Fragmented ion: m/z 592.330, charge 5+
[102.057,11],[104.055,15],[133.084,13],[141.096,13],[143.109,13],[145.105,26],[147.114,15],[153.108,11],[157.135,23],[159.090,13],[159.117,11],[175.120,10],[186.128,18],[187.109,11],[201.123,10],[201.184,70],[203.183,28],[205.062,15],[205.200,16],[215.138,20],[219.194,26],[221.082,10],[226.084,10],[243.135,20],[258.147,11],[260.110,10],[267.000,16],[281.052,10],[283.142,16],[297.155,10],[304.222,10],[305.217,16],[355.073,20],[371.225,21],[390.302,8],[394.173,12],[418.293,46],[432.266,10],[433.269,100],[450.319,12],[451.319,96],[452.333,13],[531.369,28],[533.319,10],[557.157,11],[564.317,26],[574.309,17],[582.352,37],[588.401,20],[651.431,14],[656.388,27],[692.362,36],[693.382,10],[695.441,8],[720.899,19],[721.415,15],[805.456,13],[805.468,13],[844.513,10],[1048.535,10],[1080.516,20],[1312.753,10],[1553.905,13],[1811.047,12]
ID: [+304.2054]-QMQLENVSVALEFLDRESIK[+304.2054] (confident, 99%)
PTMs: an iTRAQ 8-plex tag on the N-terminus and an iTRAQ 8-plex tag on K20; Matched intensity: 32%; Measured neutral mass: 2956.614 Da; Residues the ladder does not order: E5-N6, S8-A10, F13-E17, S18-I19
Fragment ions:
[102.057,11] [unassigned],[104.055,15] [imm M],[133.084,13] [unassigned],[141.096,13] [unassigned],[143.109,13] [unassigned],[145.105,26] [unassigned],[147.114,15] [unassigned],[153.108,11] [unassigned],[157.135,23] [unassigned],[159.090,13] [unassigned],[159.117,11] [unassigned],[175.120,10] [unassigned],[186.128,18] [unassigned],[187.109,11] [unassigned],[201.123,10] [unassigned],[201.184,70] [unassigned],[203.183,28] [unassigned],[205.062,15] [unassigned],[205.200,16] [unassigned],[215.138,20] [unassigned],[219.194,26] [unassigned],[221.082,10] [unassigned],[226.084,10] [unassigned],[243.135,20] [unassigned],[258.147,11] [int SVA],[260.110,10] [unassigned],[267.000,16] [unassigned],[281.052,10] [unassigned],[283.142,16] [unassigned],[297.155,10] [unassigned],[304.222,10] [unassigned],[305.217,16] [unassigned],[355.073,20] [unassigned],[371.225,21] [unassigned],[390.302,8] [unassigned],[394.173,12] [unassigned],[418.293,46] [unassigned],[432.266,10] [unassigned],[433.269,100] [b1],[450.319,12] [unassigned],[451.319,96] [y1],[452.333,13] [unassigned],[531.369,28] [unassigned],[533.319,10] [unassigned],[557.157,11] [unassigned],[564.317,26] [b2],[574.309,17] [unassigned],[582.352,37] [unassigned],[588.401,20] [unassigned],[651.431,14] [y3],[656.388,27] [y8²⁺],[692.362,36] [b3],[693.382,10] [unassigned],[695.441,8] [unassigned],[720.899,19] [y9²⁺],[721.415,15] [unassigned],[805.456,13] [b4],[805.468,13] [unassigned],[844.513,10] [unassigned],[1048.535,10] [b6],[1080.516,20] [unassigned],[1312.753,10] [unassigned],[1553.905,13] [y10],[1811.047,12] [y13]

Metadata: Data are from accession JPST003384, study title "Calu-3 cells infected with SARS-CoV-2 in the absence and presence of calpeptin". Biological source: Homo sapiens. Experimental condition: strain: Calu-3; material: cells. Digest: trypsin. Instrument: TripleTOF 5600.